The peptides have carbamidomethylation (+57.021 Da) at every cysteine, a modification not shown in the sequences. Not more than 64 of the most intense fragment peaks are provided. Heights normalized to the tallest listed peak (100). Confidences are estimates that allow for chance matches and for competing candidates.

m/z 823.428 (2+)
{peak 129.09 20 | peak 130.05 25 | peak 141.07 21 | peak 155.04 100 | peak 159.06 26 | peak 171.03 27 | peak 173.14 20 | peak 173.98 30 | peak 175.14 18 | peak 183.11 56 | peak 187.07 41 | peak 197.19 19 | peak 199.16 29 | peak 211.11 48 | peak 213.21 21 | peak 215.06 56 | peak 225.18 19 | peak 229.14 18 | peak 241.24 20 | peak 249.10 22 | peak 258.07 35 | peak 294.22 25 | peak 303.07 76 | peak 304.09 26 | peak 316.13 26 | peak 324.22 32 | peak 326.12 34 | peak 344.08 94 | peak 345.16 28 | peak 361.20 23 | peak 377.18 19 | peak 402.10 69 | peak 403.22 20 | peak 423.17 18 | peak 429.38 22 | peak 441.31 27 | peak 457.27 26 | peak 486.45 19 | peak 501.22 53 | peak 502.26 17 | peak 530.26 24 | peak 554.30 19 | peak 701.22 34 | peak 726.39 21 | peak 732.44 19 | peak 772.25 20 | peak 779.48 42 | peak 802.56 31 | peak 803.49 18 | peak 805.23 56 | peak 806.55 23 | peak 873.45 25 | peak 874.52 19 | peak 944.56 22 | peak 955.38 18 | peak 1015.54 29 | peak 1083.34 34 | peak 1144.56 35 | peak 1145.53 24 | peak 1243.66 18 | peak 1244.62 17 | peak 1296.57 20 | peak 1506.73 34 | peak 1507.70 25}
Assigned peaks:
361.20  y3
802.56  y7
402.10  y7^2
873.45  y8
944.56  y9
1015.54  y10
1144.56  y11
1243.66  y12
129.09  y1-H2O
130.05  y1-NH3
803.49  y7 M+1
1145.53  y11 M+1
1244.62  y12 M+1
Possible sequences: {"[+43.0058]-MEVVEAAAAQLETLK": "fairly high, 85%"}
Mods: carbamylation on the N-terminus; Elemental formula: C70H120N18O25S; Share of listed intensity explained: 18%; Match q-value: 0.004; Protein match: H/ACA ribonucleoprotein complex non-core subunit NAF1 (NAF1, Q96HR8); Taxon: Homo sapiens; Observed mass: 1644.841 Da

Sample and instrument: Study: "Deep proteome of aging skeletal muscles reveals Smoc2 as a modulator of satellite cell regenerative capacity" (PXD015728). Species sampled: Homo sapiens. The proteins underwent trypsin digestion. Analysis was carried out on Orbitrap Fusion Lumos. Fragment m/z values are accurate only to about 0.5.